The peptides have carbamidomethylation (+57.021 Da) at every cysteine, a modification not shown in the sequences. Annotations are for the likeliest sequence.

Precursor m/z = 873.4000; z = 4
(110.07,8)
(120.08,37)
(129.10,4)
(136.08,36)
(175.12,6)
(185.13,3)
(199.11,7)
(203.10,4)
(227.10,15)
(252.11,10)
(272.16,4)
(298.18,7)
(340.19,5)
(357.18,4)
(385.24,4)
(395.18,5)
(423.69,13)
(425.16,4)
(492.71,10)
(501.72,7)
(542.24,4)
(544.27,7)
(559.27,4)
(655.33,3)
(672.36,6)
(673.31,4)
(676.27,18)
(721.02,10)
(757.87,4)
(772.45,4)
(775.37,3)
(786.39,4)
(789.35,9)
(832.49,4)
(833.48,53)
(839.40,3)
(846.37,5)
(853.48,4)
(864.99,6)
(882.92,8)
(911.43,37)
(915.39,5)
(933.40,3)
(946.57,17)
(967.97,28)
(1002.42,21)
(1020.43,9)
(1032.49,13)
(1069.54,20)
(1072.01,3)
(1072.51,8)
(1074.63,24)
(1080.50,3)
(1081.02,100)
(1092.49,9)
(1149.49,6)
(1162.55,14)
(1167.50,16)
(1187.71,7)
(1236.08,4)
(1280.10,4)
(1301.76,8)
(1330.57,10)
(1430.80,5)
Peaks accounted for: 175.12: y1+ +R | 544.27: y4+ +THM | 673.31: y5+ +E | 786.39: y6+ +I | 1069.54: y9+ +PSV | 757.87: y13++ | 839.40: y14++ +Y | 882.92: y15++ +S | 911.43: y16++ +G | 967.97: y17++ +L | 1032.49: y18++ +E | 1081.02: y19++ +P | 721.02: y19+++ | 1162.55: y20++ +Y | 775.37: y20+++ | 1236.08: y21++ +F | 1080.50: y29+++ | 252.11: b2+ +HN | 676.27: b6+ | 789.35: b7+ +I | 395.18: b7++ | 846.37: b8+ +G | 423.69: b8++ | 933.40: b9+ +S | 1020.43: b10+ +S | 1167.50: b11+ +F | 1330.57: b12+ +Y | 1072.01: y19-H2O++ | 1072.51: y19-NH3++ | 915.39: b9-H2O+ | 1002.42: b10-H2O+ | 501.72: b10-H2O++ | 1149.49: b11-H2O+ | 199.11: internal PE-CO | 227.10: internal PE | 340.19: internal PEL | 425.16: internal PPDD | 110.07: immonium H | 120.08: immonium F | 136.08: immonium Y
Putative IDs: {"HNPPDDIGSSFYPELGSYSSRDPSVIETHMR": "very high"}
Mods: none; Molecular formula: C151H224N42O52S; Calculated monoisotopic mass: 3489.5895 Da; Precursor mass error: -5.3 ppm; Share of listed intensity explained: 72%; Cleavages seen: 19 of 30; Source protein: Glycoprotein endo-alpha-1,2-mannosidase (MANEA, Q5SRI9)

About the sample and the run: Source organism: Homo sapiens. Enzymatic digestion was performed using trypsin. Fragmentation type: HCD.